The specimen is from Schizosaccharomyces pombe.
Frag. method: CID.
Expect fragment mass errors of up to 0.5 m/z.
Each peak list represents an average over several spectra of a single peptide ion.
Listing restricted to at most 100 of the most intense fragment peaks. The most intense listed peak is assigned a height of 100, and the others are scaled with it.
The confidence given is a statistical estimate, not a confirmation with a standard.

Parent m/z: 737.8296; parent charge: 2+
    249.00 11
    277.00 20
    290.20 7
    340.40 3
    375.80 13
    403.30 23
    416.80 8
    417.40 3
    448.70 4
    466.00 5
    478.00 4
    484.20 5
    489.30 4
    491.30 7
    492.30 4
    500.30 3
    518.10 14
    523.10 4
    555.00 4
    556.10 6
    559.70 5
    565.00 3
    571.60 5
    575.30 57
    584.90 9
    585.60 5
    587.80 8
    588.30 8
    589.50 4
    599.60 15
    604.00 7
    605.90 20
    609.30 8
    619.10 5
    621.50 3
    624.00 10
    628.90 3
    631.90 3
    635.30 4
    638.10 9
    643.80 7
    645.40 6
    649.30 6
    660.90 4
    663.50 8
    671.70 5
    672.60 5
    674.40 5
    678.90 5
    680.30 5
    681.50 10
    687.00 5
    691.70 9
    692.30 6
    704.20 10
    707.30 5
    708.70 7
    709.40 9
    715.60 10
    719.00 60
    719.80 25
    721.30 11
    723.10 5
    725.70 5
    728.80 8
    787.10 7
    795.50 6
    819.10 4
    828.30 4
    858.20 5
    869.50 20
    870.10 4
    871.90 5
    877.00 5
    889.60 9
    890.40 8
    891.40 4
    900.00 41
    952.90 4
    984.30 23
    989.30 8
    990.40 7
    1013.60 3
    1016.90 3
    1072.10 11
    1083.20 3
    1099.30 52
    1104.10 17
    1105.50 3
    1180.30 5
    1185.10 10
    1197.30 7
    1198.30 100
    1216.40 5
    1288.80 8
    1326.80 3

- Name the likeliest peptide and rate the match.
  IYVDDMYGDIDR (secure)

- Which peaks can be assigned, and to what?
    249.00 a2+
  277.00 b2+
  290.20 y2+
  403.30 y3+
  491.30 b4+
  518.10 y4+
  575.30 y5+
  599.60 y10++
  605.90 b5+
  681.50 y11++
  719.00 b6-H2O+
  721.30 y6-NH3+
  728.80 p-H2O++
  900.00 b7+
  984.30 y8+
  1072.10 b9+
  1099.30 y9+
  1180.30 y10-H2O+
  1198.30 y10+

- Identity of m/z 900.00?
  m/z 900.00 is identified as b7+, representing the first 7 residues (IYVDDMY), charge 1+.

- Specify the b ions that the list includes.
  b2, b4, b5, b7 and b9.

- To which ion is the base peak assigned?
  m/z: 1198.30 | Ion: y10+ | Description: the last 10 residues (VDDMYGDIDR), charge 1+

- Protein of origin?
  LSM1-LSM7 complex subunit lsm1 (lsm1, P87173), residues 56 to 67.